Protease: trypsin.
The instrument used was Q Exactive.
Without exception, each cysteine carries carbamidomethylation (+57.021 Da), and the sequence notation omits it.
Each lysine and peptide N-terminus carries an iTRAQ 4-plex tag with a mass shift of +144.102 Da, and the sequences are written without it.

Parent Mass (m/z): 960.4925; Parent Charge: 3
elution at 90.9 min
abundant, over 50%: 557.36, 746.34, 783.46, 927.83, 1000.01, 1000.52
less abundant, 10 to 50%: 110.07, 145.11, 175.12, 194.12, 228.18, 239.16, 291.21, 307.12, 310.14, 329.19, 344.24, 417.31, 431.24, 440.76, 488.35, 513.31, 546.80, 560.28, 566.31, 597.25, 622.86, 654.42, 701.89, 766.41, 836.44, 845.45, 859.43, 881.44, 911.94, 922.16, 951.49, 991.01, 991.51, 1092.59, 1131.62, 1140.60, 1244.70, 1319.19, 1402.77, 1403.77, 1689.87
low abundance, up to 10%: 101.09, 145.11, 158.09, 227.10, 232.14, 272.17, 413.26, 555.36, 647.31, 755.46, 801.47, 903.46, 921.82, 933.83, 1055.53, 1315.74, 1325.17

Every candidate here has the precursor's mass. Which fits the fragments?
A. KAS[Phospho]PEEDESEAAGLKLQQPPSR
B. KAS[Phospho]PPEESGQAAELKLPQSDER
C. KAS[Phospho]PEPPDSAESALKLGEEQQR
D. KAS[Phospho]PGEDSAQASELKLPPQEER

C, peptide KAS[Phospho]PEPPDSAESALKLGEEQQR.

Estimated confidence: 99%
Assigned peaks:
145.11  intact tag
158.09  y1-NH3
175.12  y1
227.10  int PE
310.14  int PPD
417.31  b1
431.24  y3
440.76  b6-H3PO4²⁺
488.35  b2
546.80  b8-H3PO4²⁺
557.36  b3-H3PO4
560.28  y4
566.31  y8²⁺
597.25  int PPDSAE
622.86  y9²⁺
654.42  b4-H3PO4
701.89  y11²⁺
746.34  y6
766.41  y12²⁺
783.46  b5-H3PO4
836.44  y14-H2O²⁺
845.45  y14²⁺
859.43  y7
881.44  b5
927.83  precursor-H3PO4³⁺
951.49  y16²⁺
991.01  y17-H2O²⁺
991.51  y17-NH3²⁺
1000.01  y17²⁺
1000.52  y17²⁺ iso1
1055.53  y18-H2O²⁺
1092.59  b8-H3PO4
1131.62  y8
1244.70  y9
1315.74  y10
1402.77  y11
1403.77  y11 iso1
1689.87  y14